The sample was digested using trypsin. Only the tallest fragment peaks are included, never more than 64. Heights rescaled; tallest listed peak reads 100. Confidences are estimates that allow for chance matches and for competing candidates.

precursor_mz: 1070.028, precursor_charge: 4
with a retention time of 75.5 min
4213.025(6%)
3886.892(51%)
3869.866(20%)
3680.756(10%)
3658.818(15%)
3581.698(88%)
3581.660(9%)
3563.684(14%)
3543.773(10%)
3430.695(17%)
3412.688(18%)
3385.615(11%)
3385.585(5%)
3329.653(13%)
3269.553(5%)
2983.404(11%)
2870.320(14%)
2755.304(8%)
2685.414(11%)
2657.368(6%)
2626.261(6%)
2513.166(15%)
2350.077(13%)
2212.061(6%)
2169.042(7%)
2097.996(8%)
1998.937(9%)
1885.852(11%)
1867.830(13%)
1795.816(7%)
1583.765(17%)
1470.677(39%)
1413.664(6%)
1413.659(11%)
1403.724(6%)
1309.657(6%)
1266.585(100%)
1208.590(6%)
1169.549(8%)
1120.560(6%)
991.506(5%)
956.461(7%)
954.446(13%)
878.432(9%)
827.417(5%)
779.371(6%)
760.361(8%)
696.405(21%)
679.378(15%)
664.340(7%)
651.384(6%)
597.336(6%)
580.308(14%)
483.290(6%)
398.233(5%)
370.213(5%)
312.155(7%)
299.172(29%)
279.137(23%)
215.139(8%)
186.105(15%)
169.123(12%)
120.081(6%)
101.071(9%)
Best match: LGQLANVPVDSSLLDEIYHDGDASALLGFPSQGHTTGYYR
Certainty: 90%
Chemical formula: C190H286N50O63 | Theoretical neutral mass: 4276.0713 Da | Share of listed intensity explained: 57% | Cleavages seen: 19 of 39 | Precursor neutral mass: 4276.083 Da | Order not shown by the fragments: L1-Q3, L4-A5, P8-V9, D10-L13, H19-D20, G21-L26, S31-Q32, G33-H34, T35-R40
Annotated peaks: Q immonium 101.071, F immonium 120.081, b3 299.172, int. PVD 312.155, int. GQLA 370.213, b5 483.290, b6-17 580.308, b6 597.336, b7-17 679.378, b7 696.405, y6 760.361, y8 954.446, y10 1169.549, y11 1266.585, y12 1413.659, y13 1470.677, y14 1583.765, y20 2097.996, y22 2350.077, y23 2513.166, y24 2626.261, y25 2755.304, y26 2870.320, y27 2983.404, y31 3385.585, y33-18 3563.684, y33 3581.698, y34 3680.756